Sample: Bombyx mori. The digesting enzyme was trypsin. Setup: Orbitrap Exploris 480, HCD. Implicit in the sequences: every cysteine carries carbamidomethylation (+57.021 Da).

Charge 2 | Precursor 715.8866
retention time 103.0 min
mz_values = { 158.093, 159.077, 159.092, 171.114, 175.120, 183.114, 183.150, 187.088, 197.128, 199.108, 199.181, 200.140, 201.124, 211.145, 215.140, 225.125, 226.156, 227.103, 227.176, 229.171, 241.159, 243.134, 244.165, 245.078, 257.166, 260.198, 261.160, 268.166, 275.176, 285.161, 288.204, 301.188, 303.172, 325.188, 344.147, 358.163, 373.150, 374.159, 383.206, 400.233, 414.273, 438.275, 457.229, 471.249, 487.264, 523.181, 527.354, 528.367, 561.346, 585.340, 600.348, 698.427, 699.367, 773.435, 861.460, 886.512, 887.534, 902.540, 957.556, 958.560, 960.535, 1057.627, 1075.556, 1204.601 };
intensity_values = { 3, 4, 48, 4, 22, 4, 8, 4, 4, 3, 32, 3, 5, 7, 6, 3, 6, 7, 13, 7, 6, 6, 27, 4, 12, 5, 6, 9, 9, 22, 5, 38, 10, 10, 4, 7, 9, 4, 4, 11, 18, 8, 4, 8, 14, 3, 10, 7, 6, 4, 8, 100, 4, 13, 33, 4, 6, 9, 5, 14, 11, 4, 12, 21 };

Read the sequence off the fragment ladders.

Neutral precursor mass: 1429.759 Da, from m/z 715.8866 at charge 2+.

y ladder (C-terminus first), start = water + proton (19.018):
y1 175.120: +156.102 = R
y? 400.233: +225.113 = a gap that fits P + Q (order open)
y? 487.264: +87.031 = S
y? 600.348: +113.084 = L/I
y? 861.460: +261.112 = a gap that fits F + N (order open)
y? 960.535: +99.075 = V
y? 1075.556: +115.021 = D
y? 1204.601: +129.045 = E
Going from the last y ion to the whole peptide (MH+): 226.16 = a gap consistent with L/I + L/I

Stepping through the b ions from the N-terminus, beginning from a proton (1.007):
b2 227.176: +226.169 = a gap consistent with L/I + L/I
b4 471.249: +244.073 = a gap that fits D + E, or M(+15.99) + P (order open)

That gives {226.169}EDV{261.112}LS{225.113}R; these steps do not settle the rest. L stands for leucine or isoleucine, which have the same mass.

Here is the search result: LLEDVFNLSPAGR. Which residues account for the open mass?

The gap of 226.169 is LL, calculated 226.168.
The gap of 261.112 is FN, calculated 261.111.
The gap of 225.113 is PAG, calculated 225.111.
Calculated mass 1429.757 Da; observed 1429.759 Da.

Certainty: 0.99
Fragment ions: [(158.093, "y1-17"), (175.120, "y1"), (199.181, "a2"), (227.176, "b2"), (344.147, "internal EDV"), (358.163, "internal LED"), (383.206, "y4-17"), (400.233, "y4"), (457.229, "internal LEDV"), (471.249, "b4"), (487.264, "y5"), (600.348, "y6"), (861.460, "y8"), (960.535, "y9"), (1075.556, "y10"), (1204.601, "y11")]